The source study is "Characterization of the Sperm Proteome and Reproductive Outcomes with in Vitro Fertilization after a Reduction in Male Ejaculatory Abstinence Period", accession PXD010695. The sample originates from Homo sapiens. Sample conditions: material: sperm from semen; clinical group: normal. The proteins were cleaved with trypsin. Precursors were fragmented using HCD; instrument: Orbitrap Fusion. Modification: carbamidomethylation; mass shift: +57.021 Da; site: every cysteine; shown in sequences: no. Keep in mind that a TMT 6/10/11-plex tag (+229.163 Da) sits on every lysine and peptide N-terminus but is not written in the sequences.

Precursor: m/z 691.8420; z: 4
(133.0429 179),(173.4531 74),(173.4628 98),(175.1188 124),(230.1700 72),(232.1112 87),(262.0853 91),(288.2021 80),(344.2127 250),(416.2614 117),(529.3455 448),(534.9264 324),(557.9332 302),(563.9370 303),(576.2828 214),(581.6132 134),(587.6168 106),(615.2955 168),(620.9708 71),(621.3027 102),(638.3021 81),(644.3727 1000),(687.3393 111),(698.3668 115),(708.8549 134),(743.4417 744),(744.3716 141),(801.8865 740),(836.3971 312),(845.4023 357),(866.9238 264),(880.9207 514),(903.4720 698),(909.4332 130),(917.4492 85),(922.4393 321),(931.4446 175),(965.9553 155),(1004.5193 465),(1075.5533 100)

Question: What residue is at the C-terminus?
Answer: Residue: arginine (R).

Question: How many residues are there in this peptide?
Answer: A total of 23 residues.

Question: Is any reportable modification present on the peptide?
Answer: No reportable modification.

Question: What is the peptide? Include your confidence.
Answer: NPAGECHRPPAADSATCVDLQLR
Reliability: 99%

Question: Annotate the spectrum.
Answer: [(175.1188, "y1"), (288.2021, "y2"), (416.2614, "y3"), (529.3455, "y4"), (644.3727, "y5"), (743.4417, "y6"), (903.4720, "y7"), (1004.5193, "y8"), (1075.5533, "y9"), (344.2127, "b1"), (698.3668, "b5"), (576.2828, "b8 2+"), (708.8549, "b11 2+"), (744.3716, "b12 2+"), (801.8865, "b13 2+"), (534.9264, "b13 3+"), (845.4023, "b14 2+"), (563.9370, "b14 3+"), (880.9207, "b15 2+"), (587.6168, "b15 3+"), (931.4446, "b16 2+"), (621.3027, "b16 3+"), (836.3971, "b14-H2O 2+"), (922.4393, "b16-H2O 2+"), (687.3393, "parent-H2O 4+"), (262.0853, "internal-TC"), (133.0429, "imm. C(cam)"), (230.1700, "cleaved tag")]

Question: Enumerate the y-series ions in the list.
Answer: y1, y2, y3, y4, y5, y6, y7, y8 and y9.

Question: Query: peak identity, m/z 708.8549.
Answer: m/z 708.8549 = b11 2+; the first 11 residues (NPAGECHRPPA), charge 2+.

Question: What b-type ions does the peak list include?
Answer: b1, b5, b8, b11, b12, b13, b14, b15 and b16.

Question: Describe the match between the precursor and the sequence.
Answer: The error is +0.2 ppm, given a calculated m/z of 691.8419.